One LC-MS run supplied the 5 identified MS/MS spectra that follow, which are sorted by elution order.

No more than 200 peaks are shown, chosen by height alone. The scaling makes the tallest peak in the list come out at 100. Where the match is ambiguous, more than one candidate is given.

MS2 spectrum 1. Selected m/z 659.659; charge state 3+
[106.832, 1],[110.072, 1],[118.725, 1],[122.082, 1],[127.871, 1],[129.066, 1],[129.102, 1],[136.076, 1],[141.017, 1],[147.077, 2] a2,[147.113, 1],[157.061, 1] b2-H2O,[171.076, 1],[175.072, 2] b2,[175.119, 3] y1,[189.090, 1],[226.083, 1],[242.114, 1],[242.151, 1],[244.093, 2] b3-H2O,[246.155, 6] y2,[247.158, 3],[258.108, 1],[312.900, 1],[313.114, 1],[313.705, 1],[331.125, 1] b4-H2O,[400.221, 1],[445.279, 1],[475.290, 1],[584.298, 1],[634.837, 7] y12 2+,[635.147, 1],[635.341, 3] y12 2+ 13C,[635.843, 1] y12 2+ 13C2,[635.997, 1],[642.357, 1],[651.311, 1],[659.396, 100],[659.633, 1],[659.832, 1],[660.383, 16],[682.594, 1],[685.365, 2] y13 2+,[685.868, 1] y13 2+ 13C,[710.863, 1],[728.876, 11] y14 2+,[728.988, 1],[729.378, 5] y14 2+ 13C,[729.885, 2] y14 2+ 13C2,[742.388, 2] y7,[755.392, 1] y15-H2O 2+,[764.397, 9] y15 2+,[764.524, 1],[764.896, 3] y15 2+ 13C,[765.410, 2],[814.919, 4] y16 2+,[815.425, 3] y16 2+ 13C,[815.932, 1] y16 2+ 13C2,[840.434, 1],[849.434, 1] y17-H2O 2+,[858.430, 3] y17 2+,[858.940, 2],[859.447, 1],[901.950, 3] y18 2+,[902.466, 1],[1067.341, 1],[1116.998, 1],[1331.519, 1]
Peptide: SSSSTASTPTATRPSTPNAR [very high]
Backbone bonds with an ion: 10 of 19
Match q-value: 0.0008

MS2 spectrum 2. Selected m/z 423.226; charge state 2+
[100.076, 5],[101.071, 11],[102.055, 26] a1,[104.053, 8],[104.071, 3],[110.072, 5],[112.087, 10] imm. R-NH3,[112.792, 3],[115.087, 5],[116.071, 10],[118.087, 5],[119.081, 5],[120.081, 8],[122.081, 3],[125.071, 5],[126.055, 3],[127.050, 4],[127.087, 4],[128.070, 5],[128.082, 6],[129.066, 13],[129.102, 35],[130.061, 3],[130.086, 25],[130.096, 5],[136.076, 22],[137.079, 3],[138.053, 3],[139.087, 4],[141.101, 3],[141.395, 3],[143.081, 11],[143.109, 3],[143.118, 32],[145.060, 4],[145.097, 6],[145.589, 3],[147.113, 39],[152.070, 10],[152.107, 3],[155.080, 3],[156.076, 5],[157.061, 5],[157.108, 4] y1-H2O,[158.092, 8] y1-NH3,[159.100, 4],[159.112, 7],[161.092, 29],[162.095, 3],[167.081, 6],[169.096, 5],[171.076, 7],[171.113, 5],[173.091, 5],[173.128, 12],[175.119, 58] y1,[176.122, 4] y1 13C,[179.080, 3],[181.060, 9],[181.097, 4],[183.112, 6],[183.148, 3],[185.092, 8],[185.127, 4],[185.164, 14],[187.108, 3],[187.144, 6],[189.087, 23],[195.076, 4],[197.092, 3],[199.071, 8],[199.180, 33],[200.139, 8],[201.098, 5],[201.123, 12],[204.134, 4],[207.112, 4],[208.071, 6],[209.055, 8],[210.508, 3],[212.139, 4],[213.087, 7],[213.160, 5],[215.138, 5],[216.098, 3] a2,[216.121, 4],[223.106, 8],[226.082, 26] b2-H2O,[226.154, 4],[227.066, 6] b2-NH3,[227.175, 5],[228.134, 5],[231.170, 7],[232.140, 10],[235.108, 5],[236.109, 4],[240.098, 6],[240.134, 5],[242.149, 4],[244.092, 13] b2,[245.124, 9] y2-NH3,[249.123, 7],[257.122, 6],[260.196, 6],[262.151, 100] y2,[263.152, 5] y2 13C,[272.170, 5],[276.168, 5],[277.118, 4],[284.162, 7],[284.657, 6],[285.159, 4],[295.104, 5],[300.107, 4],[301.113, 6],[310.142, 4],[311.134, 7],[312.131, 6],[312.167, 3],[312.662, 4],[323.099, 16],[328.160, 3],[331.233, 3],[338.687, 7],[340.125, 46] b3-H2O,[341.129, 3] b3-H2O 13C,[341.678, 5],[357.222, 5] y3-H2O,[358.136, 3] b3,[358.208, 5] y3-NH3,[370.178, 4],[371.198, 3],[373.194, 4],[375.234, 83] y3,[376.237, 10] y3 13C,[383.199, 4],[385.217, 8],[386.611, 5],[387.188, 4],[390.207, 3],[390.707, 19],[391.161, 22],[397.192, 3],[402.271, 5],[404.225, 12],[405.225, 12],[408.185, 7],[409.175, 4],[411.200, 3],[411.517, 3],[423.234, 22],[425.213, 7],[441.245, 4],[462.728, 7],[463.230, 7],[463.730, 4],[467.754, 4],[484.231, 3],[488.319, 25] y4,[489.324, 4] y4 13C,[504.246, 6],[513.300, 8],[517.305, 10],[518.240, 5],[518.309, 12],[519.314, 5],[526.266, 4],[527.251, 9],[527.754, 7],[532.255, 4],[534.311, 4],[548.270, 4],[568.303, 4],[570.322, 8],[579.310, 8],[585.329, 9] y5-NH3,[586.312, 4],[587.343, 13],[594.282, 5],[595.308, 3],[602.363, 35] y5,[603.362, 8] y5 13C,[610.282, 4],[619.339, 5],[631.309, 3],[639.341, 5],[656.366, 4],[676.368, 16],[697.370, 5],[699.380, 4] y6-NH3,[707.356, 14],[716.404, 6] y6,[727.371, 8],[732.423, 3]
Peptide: ENNLLSR [very high]
Backbone bonds with an ion: 6 of 6
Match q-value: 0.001

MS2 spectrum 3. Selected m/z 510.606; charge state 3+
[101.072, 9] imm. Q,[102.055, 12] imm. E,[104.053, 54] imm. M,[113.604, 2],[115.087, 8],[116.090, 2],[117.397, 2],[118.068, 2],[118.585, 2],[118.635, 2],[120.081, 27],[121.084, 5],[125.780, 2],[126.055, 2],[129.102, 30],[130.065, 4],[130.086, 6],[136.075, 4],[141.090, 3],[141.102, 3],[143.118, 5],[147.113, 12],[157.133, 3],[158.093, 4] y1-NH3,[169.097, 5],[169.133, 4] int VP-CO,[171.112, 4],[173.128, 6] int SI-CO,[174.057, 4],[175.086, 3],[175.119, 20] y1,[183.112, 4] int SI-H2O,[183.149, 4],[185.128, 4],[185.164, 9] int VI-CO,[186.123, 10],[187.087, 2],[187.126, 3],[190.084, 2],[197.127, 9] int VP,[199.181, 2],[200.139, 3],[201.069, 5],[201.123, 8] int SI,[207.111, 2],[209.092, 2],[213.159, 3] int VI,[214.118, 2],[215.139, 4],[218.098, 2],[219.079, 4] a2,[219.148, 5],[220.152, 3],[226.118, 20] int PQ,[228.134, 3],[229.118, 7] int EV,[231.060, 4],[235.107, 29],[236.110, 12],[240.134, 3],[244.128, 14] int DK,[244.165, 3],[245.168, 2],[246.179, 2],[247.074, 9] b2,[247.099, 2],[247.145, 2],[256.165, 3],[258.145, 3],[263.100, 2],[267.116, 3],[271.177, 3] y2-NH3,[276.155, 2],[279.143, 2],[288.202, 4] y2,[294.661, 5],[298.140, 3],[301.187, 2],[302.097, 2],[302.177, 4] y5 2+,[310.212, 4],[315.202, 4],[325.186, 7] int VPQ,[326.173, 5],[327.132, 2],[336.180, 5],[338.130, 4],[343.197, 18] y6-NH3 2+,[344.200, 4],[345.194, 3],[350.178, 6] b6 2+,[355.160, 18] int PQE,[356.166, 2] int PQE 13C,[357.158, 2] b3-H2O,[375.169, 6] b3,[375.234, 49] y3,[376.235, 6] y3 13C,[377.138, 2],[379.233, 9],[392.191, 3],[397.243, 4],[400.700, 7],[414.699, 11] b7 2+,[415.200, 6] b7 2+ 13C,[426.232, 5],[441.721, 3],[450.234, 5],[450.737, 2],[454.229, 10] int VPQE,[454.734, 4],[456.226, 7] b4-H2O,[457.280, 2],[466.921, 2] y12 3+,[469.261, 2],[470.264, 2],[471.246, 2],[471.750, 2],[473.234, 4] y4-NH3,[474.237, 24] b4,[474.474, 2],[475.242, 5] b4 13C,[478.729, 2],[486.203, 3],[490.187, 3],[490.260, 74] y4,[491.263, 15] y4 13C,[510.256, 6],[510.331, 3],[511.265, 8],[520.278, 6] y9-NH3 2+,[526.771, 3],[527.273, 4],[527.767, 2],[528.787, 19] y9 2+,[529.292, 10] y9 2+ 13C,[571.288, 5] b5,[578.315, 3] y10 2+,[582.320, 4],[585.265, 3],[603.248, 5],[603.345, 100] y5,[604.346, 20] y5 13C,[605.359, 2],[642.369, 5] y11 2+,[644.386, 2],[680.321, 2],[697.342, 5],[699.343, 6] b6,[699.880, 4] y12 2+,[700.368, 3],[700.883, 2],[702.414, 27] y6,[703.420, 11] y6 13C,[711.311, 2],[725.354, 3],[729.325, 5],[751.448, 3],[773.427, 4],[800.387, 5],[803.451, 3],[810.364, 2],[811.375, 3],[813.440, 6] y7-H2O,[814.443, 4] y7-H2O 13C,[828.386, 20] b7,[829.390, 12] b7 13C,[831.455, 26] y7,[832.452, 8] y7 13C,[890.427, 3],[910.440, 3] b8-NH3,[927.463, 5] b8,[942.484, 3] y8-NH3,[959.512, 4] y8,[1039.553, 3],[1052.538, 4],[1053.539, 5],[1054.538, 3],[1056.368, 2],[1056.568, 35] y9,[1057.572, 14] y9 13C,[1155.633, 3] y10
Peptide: MDKVPQEVIDSIR [very high]
Backbone bonds with an ion: 12 of 12
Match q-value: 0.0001

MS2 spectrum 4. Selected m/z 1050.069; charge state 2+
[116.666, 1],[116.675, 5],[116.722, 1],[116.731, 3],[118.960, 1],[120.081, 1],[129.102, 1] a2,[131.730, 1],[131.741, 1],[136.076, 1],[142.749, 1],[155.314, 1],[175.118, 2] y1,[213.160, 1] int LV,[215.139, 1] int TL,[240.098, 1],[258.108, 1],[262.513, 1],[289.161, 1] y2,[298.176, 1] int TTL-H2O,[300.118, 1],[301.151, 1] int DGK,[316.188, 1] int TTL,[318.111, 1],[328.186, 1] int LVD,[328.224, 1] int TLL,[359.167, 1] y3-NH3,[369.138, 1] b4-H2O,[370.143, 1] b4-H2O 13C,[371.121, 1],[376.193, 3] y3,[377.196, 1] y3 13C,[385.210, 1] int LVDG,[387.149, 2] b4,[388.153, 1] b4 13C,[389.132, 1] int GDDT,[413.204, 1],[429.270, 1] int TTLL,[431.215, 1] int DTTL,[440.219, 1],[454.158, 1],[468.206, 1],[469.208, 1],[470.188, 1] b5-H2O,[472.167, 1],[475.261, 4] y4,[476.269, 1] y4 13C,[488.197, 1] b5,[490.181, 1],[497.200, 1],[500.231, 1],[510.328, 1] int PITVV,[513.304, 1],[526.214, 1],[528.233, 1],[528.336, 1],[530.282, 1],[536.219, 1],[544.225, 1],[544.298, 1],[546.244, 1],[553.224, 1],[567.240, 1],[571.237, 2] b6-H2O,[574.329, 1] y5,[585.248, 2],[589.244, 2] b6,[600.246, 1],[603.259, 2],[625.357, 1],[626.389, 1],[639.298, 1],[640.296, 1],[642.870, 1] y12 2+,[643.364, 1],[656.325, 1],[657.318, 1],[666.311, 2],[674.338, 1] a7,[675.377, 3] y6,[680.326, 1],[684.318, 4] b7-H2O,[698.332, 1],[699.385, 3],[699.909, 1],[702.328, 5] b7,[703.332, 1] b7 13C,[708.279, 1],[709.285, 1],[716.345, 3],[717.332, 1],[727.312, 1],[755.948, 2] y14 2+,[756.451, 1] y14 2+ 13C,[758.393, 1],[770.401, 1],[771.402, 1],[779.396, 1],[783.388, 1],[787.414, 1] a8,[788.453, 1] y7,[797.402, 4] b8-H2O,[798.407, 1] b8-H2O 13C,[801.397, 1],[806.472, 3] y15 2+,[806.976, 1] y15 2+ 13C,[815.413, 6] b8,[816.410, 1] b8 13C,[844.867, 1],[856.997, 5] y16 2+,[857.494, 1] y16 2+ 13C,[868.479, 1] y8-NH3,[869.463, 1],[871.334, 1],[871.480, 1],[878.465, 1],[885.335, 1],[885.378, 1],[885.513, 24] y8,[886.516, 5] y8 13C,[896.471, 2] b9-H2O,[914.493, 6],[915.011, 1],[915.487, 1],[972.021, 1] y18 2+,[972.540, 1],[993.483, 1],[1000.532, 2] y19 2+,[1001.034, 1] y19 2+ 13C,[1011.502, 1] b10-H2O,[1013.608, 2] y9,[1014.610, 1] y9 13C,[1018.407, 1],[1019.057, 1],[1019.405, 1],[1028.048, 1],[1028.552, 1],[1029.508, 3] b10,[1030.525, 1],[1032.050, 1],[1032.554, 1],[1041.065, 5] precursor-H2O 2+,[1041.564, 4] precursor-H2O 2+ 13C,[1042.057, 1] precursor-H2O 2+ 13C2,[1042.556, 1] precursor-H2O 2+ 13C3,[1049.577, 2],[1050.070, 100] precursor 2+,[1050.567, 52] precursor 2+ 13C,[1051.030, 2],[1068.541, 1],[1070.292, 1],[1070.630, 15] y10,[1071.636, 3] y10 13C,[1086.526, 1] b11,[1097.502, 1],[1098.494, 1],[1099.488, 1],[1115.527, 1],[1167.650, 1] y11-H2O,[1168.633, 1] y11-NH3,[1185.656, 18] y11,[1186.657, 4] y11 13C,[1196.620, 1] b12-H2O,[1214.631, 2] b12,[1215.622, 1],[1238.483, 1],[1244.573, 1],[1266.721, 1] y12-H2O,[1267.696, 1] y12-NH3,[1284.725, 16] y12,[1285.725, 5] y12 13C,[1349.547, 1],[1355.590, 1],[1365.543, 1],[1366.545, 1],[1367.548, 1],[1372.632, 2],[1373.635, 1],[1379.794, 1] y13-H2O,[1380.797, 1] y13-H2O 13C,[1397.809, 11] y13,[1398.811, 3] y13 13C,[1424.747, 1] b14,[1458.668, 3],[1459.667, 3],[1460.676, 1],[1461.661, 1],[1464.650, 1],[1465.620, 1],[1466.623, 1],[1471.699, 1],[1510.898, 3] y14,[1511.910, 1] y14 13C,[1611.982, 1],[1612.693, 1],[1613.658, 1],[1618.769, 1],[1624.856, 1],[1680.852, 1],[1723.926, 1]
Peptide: VGDDTTLLVDGKPITVVSNR [very high]
Backbone bonds with an ion: 18 of 19
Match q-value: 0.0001

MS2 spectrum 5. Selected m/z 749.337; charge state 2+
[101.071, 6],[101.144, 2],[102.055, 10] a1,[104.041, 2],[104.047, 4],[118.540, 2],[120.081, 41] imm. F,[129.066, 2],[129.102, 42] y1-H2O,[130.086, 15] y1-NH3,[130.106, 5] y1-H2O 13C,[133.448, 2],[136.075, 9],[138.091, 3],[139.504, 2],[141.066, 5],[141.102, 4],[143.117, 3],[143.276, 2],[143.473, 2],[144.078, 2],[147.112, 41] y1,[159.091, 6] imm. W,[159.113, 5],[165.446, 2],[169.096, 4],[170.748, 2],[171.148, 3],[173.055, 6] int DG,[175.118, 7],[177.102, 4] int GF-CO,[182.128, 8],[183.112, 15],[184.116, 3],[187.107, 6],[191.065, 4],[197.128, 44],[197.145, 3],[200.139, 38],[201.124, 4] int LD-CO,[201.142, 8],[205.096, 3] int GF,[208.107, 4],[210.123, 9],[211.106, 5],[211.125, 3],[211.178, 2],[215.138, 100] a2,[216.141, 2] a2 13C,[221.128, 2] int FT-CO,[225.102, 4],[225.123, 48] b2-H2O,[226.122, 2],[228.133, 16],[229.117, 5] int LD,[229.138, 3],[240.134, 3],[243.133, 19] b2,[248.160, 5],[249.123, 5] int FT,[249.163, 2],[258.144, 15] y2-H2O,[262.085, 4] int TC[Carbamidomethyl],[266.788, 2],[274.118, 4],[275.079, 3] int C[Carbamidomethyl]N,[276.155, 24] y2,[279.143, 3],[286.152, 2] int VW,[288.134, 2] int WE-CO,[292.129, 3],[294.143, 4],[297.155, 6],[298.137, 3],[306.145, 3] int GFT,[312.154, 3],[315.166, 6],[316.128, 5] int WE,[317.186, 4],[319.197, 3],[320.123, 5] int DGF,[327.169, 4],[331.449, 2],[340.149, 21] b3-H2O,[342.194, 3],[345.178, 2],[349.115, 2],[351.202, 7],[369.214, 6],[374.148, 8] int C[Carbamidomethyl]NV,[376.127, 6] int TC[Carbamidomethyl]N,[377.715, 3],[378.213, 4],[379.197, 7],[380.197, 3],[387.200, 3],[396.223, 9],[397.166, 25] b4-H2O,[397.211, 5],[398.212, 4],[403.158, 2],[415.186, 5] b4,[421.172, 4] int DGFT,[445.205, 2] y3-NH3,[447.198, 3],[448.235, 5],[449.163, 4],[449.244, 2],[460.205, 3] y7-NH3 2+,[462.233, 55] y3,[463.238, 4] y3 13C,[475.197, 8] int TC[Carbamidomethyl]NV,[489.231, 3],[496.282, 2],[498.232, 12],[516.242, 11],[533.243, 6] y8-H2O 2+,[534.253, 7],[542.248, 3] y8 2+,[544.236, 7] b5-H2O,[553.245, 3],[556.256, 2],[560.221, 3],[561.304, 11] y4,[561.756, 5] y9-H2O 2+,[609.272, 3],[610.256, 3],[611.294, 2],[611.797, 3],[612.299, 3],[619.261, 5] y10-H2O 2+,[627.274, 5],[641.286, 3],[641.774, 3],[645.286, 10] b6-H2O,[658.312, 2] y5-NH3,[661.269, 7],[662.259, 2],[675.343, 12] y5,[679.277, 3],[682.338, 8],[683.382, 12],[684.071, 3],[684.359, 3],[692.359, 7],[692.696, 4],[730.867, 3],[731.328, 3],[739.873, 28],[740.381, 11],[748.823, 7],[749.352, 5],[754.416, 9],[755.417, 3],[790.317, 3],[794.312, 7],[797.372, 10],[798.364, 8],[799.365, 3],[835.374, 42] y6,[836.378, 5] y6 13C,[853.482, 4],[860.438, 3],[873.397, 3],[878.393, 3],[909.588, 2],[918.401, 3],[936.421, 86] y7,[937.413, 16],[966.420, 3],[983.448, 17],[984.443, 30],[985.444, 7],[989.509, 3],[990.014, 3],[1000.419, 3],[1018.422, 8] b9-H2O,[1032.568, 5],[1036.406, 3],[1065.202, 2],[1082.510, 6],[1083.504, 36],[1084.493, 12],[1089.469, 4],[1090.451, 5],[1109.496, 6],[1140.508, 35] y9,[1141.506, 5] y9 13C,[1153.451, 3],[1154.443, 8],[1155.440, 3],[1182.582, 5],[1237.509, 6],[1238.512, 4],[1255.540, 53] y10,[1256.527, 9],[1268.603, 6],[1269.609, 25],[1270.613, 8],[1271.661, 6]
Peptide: ELDGFTC[Carbamidomethyl]NVWEK [very high]
Backbone bonds with an ion: 10 of 11
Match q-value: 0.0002

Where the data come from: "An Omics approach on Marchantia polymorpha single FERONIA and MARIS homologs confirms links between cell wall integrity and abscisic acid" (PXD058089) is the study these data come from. Derived from Marchantia polymorpha. Experimental condition: run type: fraction series; material: thallus with rhizoids; pooled conditions: Tak-1, Tak-2, Mpfer-1, Mpmri-1; extract: strong cation exchange fractionation; fraction: SCX fraction 6. Proteins were cut into peptides with trypsin. Mass spectrometer: Q Exactive Plus. Fragmentation method: HCD.